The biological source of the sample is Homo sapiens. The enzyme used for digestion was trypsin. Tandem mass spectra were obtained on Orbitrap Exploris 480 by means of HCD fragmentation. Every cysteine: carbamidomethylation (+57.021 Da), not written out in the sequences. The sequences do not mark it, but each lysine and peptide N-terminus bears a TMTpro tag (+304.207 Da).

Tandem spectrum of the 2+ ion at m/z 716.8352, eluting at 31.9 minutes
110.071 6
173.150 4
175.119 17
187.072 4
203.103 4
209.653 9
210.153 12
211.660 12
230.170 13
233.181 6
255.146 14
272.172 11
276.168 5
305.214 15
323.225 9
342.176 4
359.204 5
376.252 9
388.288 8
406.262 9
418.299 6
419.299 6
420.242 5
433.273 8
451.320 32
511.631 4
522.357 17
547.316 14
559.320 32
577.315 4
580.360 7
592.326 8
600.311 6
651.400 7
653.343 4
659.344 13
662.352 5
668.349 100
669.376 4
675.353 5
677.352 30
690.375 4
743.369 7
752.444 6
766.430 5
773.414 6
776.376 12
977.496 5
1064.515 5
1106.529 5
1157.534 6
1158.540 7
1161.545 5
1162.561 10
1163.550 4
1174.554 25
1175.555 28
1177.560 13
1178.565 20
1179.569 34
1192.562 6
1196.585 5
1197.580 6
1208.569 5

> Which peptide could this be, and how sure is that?
ATDS[+79.9663]DLSSPR
Probability correct: 0.98

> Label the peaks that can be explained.
y1 at 175.119; y2 at 272.172; y3 at 359.204; y5 at 559.320; b1 at 376.252; b3 at 592.326; y2-NH3 at 255.146; y3-NH3 at 342.176; y7-H3PO4 at 743.369; b5-H3PO4 at 776.376; intact tag at 305.214

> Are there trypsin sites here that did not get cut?
No site was missed.

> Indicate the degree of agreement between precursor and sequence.
The calculated value is m/z 716.8356, and the resulting error is -0.6 ppm.

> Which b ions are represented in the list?
b1 and b3.

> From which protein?
BUD13 homolog (BUD13, Q9BRD0), residues 351 to 360.